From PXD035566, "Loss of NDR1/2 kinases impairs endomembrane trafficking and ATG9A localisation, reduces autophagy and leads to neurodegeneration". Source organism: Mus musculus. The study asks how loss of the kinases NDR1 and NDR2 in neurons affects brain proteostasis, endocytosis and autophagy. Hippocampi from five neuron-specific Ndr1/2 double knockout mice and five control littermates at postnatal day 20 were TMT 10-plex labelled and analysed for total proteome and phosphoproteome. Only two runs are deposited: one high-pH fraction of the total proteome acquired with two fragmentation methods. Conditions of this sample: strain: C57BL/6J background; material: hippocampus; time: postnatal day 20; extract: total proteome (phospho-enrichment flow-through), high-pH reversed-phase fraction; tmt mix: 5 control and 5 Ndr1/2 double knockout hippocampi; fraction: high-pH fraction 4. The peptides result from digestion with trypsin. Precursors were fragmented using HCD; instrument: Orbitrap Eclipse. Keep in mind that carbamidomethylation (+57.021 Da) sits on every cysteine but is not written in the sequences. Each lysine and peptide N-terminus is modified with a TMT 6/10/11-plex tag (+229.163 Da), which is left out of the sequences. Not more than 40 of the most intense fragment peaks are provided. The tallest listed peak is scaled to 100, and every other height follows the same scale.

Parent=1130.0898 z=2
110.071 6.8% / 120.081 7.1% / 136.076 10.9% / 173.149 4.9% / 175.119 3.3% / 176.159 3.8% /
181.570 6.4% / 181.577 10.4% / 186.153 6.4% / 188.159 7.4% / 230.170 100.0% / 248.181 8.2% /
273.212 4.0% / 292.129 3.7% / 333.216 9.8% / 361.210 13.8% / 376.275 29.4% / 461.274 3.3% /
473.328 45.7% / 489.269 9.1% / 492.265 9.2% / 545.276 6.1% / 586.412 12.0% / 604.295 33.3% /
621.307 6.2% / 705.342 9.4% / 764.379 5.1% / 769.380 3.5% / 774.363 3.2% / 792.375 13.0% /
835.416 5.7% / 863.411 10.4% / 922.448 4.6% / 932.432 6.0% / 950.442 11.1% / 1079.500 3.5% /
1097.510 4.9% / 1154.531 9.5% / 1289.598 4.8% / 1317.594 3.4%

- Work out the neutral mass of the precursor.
  Using (m/z − 1.00728) × 2, the mass is 2258.165 Da.

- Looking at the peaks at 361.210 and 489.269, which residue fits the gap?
  That is a gap of 128.059, so it matches glutamine (Q) (residue mass 128.059).

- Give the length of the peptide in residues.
  16 residues in total.

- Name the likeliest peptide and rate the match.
  1) MQDTSASFGYQLDLPK - firm

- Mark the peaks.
  376.275 y1
473.328 y2
586.412 y3
361.210 b1
489.269 b2
604.295 b3
705.342 b4
792.375 b5
863.411 b6
950.442 b7
1097.510 b8
1154.531 b9
1317.594 b10
774.363 b5-H2O
932.432 b7-H2O
1079.500 b8-H2O
333.216 a1
461.274 a2
764.379 a5
835.416 a6
922.448 a7
1289.598 a10
292.129 internal-YQ
120.081 Imm-F
136.076 Imm-Y
230.170 intact tag

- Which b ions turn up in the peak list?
  b1, b2, b3, b4, b5, b6, b7, b8, b9 and b10.